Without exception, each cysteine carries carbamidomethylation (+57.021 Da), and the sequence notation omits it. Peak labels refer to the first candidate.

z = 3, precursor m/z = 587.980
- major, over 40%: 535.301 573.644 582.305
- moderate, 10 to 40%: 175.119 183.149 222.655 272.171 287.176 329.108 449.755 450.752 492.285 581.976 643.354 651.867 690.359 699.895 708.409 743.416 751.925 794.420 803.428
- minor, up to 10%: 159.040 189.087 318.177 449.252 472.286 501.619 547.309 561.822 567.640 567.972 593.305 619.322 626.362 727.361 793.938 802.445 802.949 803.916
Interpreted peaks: y1 at 175.119; y3++ at 222.655; y4++ at 287.176; y8++ at 492.285; y10++ at 651.867; y11++ at 708.409; y12++ at 751.925; y12+++ at 501.619; y13++ at 802.445; y13+++ at 535.301; b1 at 159.040; y9-NH3++ at 561.822; y10-NH3++ at 643.354; y11-NH3++ at 699.895; y12-NH3++ at 743.416; y13-NH3++ at 793.938; b3-H2O at 329.108; precursor-H2O+++ at 581.976; precursor-NH3+++ at 582.305; internal TS at 189.087; y13++ M+1 at 802.949
Candidates: {"(carb)-DTSLYRPALEELRR": "99%"}
Share of listed intensity explained: 65% | Backbone bonds with an ion: 8 of 13 | Protein match: 26S proteasome non-ATPase regulatory subunit 2 (PSMD2, Q13200) | Protein positions: 67-80 | Organism: Homo sapiens | Neutral mass: 1760.918 Da | Residues the ladder does not order: Y5-R6, P7-E10, L12-R13

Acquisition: This sample is of Homo sapiens origin. Sample conditions: strain: NB4; material: cells; medium: RPMI-1640; method: label-free nanoLC-MS/MS, Q Exactive, Top10 HCD. Proteins were cut into peptides with trypsin. Method used for fragmentation: HCD.